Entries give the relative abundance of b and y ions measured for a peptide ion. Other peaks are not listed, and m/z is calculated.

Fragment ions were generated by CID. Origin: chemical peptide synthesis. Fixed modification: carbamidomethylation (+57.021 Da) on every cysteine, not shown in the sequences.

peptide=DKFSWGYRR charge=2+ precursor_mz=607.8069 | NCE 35
175.119;10 "y1"
391.198;20 "b3"
412.712;20 "y6 2+"
486.246;60 "y7 2+"
520.751;20 "b8 2+"
550.293;999 "y8 2+"
737.384;10 "y5"
824.416;20 "y6"
971.485;10 "y7"
1040.495;40 "b8"

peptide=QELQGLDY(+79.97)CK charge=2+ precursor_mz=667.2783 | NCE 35
258.108;50 "b2"
307.143;80 "y2"
371.193;100 "b3"
389.646;20 "y5 2+"
418.156;20 "y6 2+"
482.186;380 "y7 2+"
499.251;80 "b4"
538.728;549 "y8 2+"
550.173;390 "y3"
556.273;30 "b5"
603.249;90 "y9 2+"
665.200;10 "y4"
778.284;120 "y5"
784.384;60 "b7"
835.306;999 "y6"
963.364;30 "y7"
1027.413;20 "b8"
1076.448;160 "y8"
1187.444;90 "b9"
1205.491;20 "y9"

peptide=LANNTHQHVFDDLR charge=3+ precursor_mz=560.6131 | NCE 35
185.128;10 "b2"
288.203;370 "y2"
390.193;20 "b7 2+"
403.230;20 "y3"
451.230;20 "y7 2+"
458.723;70 "b8 2+"
508.257;130 "b9 2+"
514.262;10 "b5"
515.259;20 "y8 2+"
518.257;30 "y4"
581.791;40 "b10 2+"
583.789;50 "y9 2+"
634.313;50 "y10 2+"
639.305;30 "b11 2+"
651.321;20 "b6"
665.325;160 "y5"
691.334;40 "y11 2+"
696.818;999 "b12 2+"
748.355;400 "y12 2+"
764.394;40 "y6"
783.874;110 "y13 2+"
901.453;10 "y7"
916.438;20 "b8"